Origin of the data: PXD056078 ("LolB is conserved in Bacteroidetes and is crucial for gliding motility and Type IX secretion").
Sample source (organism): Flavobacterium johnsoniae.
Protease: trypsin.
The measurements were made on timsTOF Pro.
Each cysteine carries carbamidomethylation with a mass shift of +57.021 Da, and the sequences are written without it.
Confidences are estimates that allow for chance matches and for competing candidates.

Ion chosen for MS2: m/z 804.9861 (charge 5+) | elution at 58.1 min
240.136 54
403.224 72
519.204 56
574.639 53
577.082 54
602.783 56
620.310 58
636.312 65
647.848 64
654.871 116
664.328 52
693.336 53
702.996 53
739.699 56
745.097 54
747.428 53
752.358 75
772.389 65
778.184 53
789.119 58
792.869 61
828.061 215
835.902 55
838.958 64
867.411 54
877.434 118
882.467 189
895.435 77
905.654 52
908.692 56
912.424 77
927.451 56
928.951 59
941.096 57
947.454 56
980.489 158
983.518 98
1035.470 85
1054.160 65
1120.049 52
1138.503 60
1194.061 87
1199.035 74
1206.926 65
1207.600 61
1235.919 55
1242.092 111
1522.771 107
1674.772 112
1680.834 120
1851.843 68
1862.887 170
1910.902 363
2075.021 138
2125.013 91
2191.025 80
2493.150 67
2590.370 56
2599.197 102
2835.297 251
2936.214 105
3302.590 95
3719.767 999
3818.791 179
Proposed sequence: no peptide assigned
Observed mass: 4019.894 Da